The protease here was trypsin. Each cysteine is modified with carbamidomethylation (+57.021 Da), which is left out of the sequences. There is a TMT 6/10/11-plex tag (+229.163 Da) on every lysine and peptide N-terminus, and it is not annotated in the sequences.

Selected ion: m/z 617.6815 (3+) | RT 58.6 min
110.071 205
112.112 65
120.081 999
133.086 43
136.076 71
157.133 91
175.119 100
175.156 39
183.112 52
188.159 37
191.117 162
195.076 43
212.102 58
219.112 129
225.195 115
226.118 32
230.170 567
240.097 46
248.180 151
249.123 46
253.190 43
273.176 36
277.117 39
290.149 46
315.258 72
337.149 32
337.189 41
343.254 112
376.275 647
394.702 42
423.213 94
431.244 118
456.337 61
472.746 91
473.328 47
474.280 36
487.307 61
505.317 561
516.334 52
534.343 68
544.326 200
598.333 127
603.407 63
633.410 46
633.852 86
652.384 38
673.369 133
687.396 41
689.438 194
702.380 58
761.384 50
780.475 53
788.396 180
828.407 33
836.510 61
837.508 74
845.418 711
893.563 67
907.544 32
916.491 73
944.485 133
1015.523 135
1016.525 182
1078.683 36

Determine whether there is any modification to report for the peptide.
No.

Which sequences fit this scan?
SNLEDGVAFAIEK
Match probability: 99%

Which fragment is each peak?
120.081 (imm F) | 191.117 (internal AF-CO) | 219.112 (internal AF) | 230.170 (cleaved tag) | 290.149 (internal AFA) | 376.275 (y1) | 431.244 (b2) | 487.307 (y2-H2O) | 505.317 (y2) | 516.334 (a3) | 544.326 (b3) | 673.369 (b4) | 689.438 (y4) | 702.380 (y11-NH3++) | 788.396 (b5) | 836.510 (y5) | 845.418 (b6) | 907.544 (y6) | 916.491 (a7) | 944.485 (b7) | 1015.523 (b8)

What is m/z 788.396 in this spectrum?
Ion b5 is the peak at m/z 788.396: the first 5 residues (SNLED), charge 1+.

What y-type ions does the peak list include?
y1, y2, y4, y5 and y6.

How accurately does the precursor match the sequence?
The calculated m/z equals 617.6803; accordingly, the error equals +1.9 ppm.